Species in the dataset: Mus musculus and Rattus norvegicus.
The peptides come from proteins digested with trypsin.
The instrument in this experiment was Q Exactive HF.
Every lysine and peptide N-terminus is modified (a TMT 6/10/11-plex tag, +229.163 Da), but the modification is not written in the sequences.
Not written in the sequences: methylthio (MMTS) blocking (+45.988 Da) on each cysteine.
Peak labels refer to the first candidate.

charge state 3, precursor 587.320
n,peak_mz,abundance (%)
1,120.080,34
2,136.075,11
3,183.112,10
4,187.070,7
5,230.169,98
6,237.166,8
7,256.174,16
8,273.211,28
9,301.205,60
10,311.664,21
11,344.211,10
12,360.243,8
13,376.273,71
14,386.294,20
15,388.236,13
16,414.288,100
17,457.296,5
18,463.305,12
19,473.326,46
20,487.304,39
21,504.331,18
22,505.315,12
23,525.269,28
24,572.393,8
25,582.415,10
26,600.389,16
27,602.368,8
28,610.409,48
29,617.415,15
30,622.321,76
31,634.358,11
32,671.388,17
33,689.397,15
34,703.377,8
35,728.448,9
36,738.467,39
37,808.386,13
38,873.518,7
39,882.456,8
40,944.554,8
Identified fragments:
| m/z | ion |
|---|---|
| 376.273 | y1 +K |
| 525.269 | y2 +C |
| 622.321 | y3 +P |
| 311.664 | y3 2+ |
| 808.386 | y5 +GE |
| 301.205 | b1 +A |
| 414.288 | b2 +I |
| 610.409 | b4 +PV |
| 738.467 | b5 +Q |
| 273.211 | a1 |
| 386.294 | a2 |
| 582.415 | a4 |
| 187.070 | GE internal |
| 230.169 | intact tag |
Best candidate: AIPVQVDGEPCK
Confidence: 99%
Other candidates: n/a
PTMs: only the fixed ones | Chemical formula: C71[13C]8H132N16[15N]2O22S2 | Theoretical neutral mass: 1758.9414 Da | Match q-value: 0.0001 | Neutral mass: 1758.938 Da | Residues whose order the peaks leave open: P3-V4, V6-D7, G8-E9